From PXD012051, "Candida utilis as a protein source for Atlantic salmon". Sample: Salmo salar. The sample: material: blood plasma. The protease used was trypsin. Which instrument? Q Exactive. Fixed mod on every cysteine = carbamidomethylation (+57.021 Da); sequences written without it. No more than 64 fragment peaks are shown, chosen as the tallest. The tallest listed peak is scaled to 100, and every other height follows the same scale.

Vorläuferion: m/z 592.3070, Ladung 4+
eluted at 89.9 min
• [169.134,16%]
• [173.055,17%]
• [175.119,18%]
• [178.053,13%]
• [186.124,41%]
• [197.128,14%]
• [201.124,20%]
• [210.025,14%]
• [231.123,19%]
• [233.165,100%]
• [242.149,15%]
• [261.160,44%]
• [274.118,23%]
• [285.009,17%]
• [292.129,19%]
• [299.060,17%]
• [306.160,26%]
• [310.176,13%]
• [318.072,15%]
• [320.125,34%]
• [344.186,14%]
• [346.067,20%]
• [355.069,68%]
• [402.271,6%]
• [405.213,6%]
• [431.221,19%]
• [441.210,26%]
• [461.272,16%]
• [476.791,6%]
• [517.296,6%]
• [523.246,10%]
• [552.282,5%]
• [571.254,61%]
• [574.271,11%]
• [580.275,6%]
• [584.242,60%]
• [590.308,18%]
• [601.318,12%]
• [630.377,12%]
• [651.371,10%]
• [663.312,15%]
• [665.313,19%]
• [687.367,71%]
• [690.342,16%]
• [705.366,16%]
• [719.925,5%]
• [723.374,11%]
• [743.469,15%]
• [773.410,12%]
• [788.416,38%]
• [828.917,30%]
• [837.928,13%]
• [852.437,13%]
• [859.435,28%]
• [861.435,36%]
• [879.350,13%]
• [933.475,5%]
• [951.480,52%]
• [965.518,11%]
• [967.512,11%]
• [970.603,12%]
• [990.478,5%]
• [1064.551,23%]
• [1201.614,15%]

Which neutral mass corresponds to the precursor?
The value is 2365.199 Da, the product of (m/z − 1.00728) and 4.

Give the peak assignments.
y4 461.272
y5 590.308
y6 687.367
y6(2+) 344.186
y7 788.416
y8 951.480
y9 1064.551
y10 1201.614
y10(2+) 601.318
y13(2+) 773.410
y16(2+) 967.512
b2 173.055
b3 320.125
b5 580.275
y8-H2O 933.475
y14-NH3(2+) 828.917
a3 292.129
a5 552.282

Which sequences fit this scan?
1) N(deam)GFLFIQTDKHIYTPEQSVK (high)